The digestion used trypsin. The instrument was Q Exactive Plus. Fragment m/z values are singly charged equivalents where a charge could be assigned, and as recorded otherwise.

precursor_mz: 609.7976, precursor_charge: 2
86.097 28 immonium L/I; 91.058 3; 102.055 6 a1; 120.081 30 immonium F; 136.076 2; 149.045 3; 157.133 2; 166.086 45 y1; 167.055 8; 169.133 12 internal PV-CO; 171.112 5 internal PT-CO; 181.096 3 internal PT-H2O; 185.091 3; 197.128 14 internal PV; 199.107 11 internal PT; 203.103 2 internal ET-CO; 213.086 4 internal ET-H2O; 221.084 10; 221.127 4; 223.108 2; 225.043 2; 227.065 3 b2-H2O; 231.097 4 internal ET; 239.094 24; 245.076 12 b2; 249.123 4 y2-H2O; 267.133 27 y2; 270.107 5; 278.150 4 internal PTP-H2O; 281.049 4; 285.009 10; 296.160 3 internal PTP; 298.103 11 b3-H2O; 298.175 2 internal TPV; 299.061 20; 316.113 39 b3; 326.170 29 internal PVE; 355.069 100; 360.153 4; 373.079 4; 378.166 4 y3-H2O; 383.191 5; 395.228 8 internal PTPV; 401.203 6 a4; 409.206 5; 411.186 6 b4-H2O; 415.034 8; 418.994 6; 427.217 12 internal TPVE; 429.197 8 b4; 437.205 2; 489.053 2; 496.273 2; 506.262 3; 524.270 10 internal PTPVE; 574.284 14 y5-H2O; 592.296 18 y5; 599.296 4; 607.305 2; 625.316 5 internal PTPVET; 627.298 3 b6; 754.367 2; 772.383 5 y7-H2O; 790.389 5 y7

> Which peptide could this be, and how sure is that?
EDALPTPVETF
How sure: near certain, 99%

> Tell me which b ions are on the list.
b2, b3, b4 and b6.

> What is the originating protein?
DUF2911 domain-containing protein (SAMN05444388_11577, A0A1M5V0K1), residues 135 to 145.

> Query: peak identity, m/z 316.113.
Peak m/z 316.113 -> b3: the first 3 residues (EDA), charge 1+.

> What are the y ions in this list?
y1, y2, y5 and y7.